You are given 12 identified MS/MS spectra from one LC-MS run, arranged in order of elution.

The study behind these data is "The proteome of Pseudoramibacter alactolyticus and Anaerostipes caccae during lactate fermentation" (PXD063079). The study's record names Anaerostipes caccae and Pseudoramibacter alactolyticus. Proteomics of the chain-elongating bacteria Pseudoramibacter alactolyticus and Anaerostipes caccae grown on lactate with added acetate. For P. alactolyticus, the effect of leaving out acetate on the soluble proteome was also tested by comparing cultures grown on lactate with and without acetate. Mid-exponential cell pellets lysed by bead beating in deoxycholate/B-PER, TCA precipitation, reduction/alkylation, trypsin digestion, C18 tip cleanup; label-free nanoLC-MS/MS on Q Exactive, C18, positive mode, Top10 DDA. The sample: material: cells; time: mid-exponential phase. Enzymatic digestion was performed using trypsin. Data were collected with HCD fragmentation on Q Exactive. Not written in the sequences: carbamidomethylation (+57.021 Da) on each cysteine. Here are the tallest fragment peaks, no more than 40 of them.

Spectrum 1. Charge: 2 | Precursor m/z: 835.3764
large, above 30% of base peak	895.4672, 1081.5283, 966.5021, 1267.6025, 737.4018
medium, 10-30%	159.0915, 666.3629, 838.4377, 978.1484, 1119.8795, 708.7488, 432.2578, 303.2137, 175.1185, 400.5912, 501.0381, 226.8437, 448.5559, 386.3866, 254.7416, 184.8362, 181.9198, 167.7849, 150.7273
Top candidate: EDGTWDAGTAAYEKR
Chance of being right: 0.99
PTMs: none
Precursor error: +0.2 ppm
Source protein: Pyruvate:ferredoxin oxidoreductase (nifJ, E6MEU9)
Precursor neutral mass: 1668.738 Da
Explained peaks:
159.0915,imm. W
175.1185,y1
303.2137,y2
432.2578,y3
666.3629,y5
737.4018,y6
838.4377,y7
895.4672,y8
966.5021,y9
1081.5283,y10
1267.6025,y11

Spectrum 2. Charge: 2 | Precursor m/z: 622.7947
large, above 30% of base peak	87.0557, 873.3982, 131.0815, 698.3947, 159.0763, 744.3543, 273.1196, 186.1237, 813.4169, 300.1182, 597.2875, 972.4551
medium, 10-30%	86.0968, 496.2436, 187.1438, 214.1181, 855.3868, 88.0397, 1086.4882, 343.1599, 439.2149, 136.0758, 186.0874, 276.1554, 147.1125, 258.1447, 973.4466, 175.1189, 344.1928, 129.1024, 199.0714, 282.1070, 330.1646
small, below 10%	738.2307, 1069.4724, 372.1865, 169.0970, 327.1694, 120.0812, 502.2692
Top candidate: SANVEFTGYEK
Chance of being right: 0.99
PTMs: none
Precursor error: +2.2 ppm
Source protein: BMC domain protein (HMP0721_2480, E6MKE4)
Precursor neutral mass: 1243.575 Da
Explained peaks:
87.0557,imm. N
120.0812,imm. F
129.1024,y1-H2O
131.0815,a2
136.0758,imm. Y
147.1125,y1
159.0763,b2
186.0874,internal AN
186.1237,internal NV-CO
214.1181,internal NV
258.1447,y2-H2O
273.1196,b3
276.1554,y2
343.1599,internal NVE
344.1928,a4
372.1865,b4
439.2149,y3
496.2436,y4
597.2875,y5
744.3543,y6
855.3868,y7-H2O
873.3982,y7
972.4551,y8
1069.4724,y9-NH3

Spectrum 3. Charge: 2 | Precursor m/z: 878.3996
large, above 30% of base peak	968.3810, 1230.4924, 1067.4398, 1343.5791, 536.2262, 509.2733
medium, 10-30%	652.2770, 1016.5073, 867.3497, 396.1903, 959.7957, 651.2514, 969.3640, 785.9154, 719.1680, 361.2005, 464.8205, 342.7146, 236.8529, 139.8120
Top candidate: AVAGNLYVTTDDGSCGR
Chance of being right: 0.90
PTMs: only the fixed ones
Precursor error: -2.7 ppm
Source protein: Ferredoxin--NADP+ reductase, subunit alpha (HMP0721_2092, E6MJA7)
Precursor neutral mass: 1754.785 Da
Explained peaks:
396.1903,b5-NH3
509.2733,b6-NH3
536.2262,y5
651.2514,y6
968.3810,y9
1067.4398,y10
1230.4924,y11
1343.5791,y12

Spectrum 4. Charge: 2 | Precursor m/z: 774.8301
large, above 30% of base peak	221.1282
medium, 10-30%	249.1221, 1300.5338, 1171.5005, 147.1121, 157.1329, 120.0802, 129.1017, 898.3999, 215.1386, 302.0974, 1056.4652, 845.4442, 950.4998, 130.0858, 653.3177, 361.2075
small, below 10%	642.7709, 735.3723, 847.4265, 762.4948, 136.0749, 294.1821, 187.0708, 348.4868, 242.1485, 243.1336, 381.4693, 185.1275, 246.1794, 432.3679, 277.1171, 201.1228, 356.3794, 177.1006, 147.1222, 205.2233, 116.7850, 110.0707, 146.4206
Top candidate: TFEDSANMYEDVK
Chance of being right: 0.99
PTMs: none
Precursor error: +0.4 ppm
Source protein: ABC transporter, substrate-binding protein, family 3 (HMP0721_1730, E6MI25)
Precursor neutral mass: 1547.646 Da
Explained peaks:
120.0802,imm. F
129.1017,y1-H2O
130.0858,y1-NH3
136.0749,imm. Y
147.1121,y1
221.1282,a2
246.1794,y2
249.1221,b2
277.1171,internal FE
361.2075,y3
653.3177,y5
898.3999,y7
1056.4652,y9
1171.5005,y10
1300.5338,y11

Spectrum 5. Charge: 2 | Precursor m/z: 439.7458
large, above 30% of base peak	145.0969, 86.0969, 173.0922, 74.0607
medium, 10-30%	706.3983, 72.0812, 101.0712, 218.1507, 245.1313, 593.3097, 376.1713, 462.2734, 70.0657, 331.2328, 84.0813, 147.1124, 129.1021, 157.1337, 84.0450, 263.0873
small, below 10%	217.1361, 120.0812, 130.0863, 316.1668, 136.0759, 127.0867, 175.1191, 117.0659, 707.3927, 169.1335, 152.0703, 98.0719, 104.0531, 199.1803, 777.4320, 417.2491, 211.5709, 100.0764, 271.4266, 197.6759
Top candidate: TALMMLAK
Chance of being right: 0.99
PTMs: none
Precursor error: +0.6 ppm
Source protein: 4Fe-4S binding domain protein (HMP0721_1831, E6MIJ6)
Precursor neutral mass: 877.477 Da
Explained peaks:
74.0607,a1
84.0813,imm. K-NH3
86.0969,imm. L/I
104.0531,imm. M
129.1021,y1-H2O
130.0863,y1-NH3
145.0969,a2
147.1124,y1
173.0922,b2
217.1361,internal LM-CO
218.1507,y2
245.1313,internal LM
263.0873,internal MM
316.1668,internal ALM
331.2328,y3
376.1713,internal LMM
462.2734,y4
593.3097,y5
706.3983,y6
777.4320,y7

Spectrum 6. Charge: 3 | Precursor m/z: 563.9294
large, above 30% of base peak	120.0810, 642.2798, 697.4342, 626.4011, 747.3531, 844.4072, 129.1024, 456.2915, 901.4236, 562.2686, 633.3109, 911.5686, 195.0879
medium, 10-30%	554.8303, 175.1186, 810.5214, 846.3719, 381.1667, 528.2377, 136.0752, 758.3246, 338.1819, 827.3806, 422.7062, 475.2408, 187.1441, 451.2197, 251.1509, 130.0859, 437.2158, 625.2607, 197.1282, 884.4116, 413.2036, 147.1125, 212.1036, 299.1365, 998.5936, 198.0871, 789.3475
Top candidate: HGWFNFGPNASHYR
Chance of being right: 0.99
PTMs: none
Precursor error: +4.0 ppm
Source protein: Butyryl-CoA:acetate CoA-transferase (HMP0721_2252, E6MJR7)
Precursor neutral mass: 1688.766 Da
Explained peaks:
120.0810,imm. F
136.0752,imm. Y
175.1186,y1
195.0879,b2
212.1036,internal PN
338.1819,y2
381.1667,b3
422.7062,y7^2
451.2197,y8^2
475.2408,y3
528.2377,b4
562.2686,y4
633.3109,y5
642.2798,b5
747.3531,y6
758.3246,b13^2
789.3475,b6
827.3806,y7-NH3
844.4072,y7
846.3719,b7
901.4236,y8

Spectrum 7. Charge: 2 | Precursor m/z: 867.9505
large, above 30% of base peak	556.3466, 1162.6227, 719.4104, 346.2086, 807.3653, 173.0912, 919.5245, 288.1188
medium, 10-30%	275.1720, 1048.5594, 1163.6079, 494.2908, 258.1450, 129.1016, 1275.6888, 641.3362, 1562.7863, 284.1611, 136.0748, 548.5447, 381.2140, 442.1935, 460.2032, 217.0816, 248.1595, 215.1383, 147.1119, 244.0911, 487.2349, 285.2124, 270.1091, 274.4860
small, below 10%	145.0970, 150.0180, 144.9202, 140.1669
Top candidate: TATDALNESLYPIAQK
Chance of being right: 0.95
PTMs: none
Precursor error: +1.7 ppm
Source protein: Chaperone protein DnaK (dnaK, E6MK02)
Precursor neutral mass: 1733.886 Da
Explained peaks:
129.1016,y1-H2O
136.0748,imm. Y
145.0970,a2
147.1119,y1
173.0912,b2
217.0816,internal TD
244.0911,internal NE
258.1450,y2-NH3
270.1091,internal ATD-H2O
275.1720,y2
288.1188,internal ATD
346.2086,y3
442.1935,b5-H2O
460.2032,b5
556.3466,y5
719.4104,y6
919.5245,y8
1048.5594,y9
1162.6227,y10
1275.6888,y11
1562.7863,y14

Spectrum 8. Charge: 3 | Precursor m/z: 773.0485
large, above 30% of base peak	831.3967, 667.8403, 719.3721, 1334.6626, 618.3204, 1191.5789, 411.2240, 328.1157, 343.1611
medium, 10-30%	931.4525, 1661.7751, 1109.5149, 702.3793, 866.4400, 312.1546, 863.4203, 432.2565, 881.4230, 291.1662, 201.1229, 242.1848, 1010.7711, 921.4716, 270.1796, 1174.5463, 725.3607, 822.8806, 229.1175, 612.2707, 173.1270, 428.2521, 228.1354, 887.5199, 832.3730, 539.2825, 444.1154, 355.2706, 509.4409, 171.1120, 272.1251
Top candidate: AGVDLTVPDDPKNSDGLNFASGK
Chance of being right: 0.90
PTMs: none
Precursor error: +0.1 ppm
Source protein: Glucose-6-phosphate isomerase (pgi, E6ME30)
Precursor neutral mass: 2316.124 Da
Explained peaks:
171.1120,internal GL
173.1270,internal TV-CO
201.1229,internal TV
228.1354,b3
229.1175,internal DL
272.1251,internal GVD
291.1662,y3
312.1546,internal VPD
328.1157,internal PDD
343.1611,b4
539.2825,b6-H2O
667.8403,y13^2
719.3721,y7-NH3
725.3607,y14^2
822.8806,y16-NH3^2
831.3967,y16^2
931.4525,y18^2
1109.5149,y11
1191.5789,b12-NH3
1334.6626,y13
1661.7751,y16

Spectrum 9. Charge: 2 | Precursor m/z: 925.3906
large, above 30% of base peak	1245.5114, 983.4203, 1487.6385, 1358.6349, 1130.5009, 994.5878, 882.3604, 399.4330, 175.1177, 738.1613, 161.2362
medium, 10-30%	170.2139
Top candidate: GM(+15.99)GTELDFTEGMQFDR
Chance of being right: 0.90
PTMs: oxidation on M2
Precursor error: +0.4 ppm
Source protein: Chaperonin GroEL (groL, E6MF26)
Precursor neutral mass: 1848.767 Da
Explained peaks:
175.1177,y1
983.4203,y8
1245.5114,y10
1487.6385,y12

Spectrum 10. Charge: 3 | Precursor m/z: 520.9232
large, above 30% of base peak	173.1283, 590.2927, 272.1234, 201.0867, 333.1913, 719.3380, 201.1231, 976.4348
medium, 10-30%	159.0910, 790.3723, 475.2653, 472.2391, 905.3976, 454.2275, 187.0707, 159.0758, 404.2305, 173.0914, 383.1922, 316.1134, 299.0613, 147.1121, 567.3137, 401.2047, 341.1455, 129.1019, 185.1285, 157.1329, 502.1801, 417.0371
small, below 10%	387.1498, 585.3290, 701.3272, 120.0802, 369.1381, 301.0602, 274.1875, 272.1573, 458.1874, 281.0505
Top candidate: SIAEALADAEDAAWK
Chance of being right: 0.99
PTMs: none
Precursor error: +0.7 ppm
Source protein: phosphoenolpyruvate--glycerone phosphotransferase (dhaL, E6MJW9)
Precursor neutral mass: 1559.748 Da
Explained peaks:
129.1019,y1-H2O
147.1121,y1
157.1329,internal IA-CO
159.0758,internal AD-CO
159.0910,imm. W
173.0914,internal AE-CO
173.1283,a2
185.1285,internal IA
187.0707,internal AD
201.0867,internal AE
201.1231,b2
272.1234,internal AEA
272.1573,b3
316.1134,internal DAE
333.1913,y2
383.1922,b4-H2O
387.1498,internal ADAE
401.2047,b4
404.2305,y3
454.2275,b5-H2O
472.2391,b5
475.2653,y4
567.3137,b6-H2O
585.3290,b6
590.2927,y5
701.3272,y6-H2O
719.3380,y6
790.3723,y7
905.3976,y8
976.4348,y9

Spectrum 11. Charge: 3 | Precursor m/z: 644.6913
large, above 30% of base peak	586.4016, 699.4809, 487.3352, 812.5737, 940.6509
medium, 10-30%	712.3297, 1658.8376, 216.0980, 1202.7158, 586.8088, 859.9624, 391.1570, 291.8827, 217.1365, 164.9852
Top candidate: QSISNEAFDQLIVALRK
Chance of being right: 0.90
PTMs: none
Precursor error: +2.3 ppm
Source protein: YlxR domain-containing protein (HMP0721_0634, E6MF51)
Precursor neutral mass: 1931.052 Da
Explained peaks:
216.0980,b2
487.3352,y4
586.4016,y5
699.4809,y6
712.3297,b7-H2O
812.5737,y7
1202.7158,y10

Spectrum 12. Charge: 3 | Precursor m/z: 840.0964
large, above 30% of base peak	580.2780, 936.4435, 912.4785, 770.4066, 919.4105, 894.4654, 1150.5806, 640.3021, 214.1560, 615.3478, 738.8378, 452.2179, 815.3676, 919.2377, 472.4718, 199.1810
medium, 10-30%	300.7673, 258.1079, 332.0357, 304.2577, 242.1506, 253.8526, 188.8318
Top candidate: QLSQAEIAAIVDETIQEVGAASM(+15.99)K
Chance of being right: 0.90
PTMs: oxidation on M23
Precursor error: +1.6 ppm
Source protein: YqeY-like protein (HMP0721_0669, E6MF86)
Precursor neutral mass: 2517.267 Da
Explained peaks:
214.1560,a2
242.1506,b2
258.1079,internal QE
452.2179,y4
580.2780,y6
615.3478,y7-CH4SO
770.4066,b7
894.4654,b9-H2O
912.4785,b9
936.4435,y9
1150.5806,y11